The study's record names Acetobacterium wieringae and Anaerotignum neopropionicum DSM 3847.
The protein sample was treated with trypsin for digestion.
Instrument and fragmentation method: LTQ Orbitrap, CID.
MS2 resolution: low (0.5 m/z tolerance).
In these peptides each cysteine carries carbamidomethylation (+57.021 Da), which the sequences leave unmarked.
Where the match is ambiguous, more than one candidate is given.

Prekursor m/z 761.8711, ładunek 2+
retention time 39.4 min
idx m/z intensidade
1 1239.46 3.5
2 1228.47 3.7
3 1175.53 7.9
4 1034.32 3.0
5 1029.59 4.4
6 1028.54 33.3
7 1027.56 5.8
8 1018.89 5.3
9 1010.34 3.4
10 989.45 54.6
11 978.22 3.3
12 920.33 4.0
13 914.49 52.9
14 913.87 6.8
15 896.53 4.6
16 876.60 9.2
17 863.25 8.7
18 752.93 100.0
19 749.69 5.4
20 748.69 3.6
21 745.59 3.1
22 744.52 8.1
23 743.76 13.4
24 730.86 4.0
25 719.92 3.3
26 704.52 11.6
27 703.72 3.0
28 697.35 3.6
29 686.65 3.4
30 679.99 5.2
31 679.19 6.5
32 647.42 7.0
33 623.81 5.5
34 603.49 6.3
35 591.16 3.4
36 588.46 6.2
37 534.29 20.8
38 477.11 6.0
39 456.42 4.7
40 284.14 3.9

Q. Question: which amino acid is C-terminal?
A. The residue is lysine (K).

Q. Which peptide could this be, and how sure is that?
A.
- EFAFNPITFGDHK: 0.99

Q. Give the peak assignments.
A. 284.14 (y2) | 456.42 (y4) | 588.46 (y10++) | 603.49 (y5) | 623.81 (y11++) | 697.35 (y12++) | 704.52 (y6) | 752.93 (parent-H2O++) | 896.53 (y8-H2O) | 914.49 (y8) | 1028.54 (y9) | 1029.59 (y9 iso1) | 1175.53 (y10) | 1239.46 (b11)

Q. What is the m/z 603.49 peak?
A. What appears at m/z 603.49 is y5, namely the last 5 residues (FGDHK), charge 1+.

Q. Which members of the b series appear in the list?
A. b11.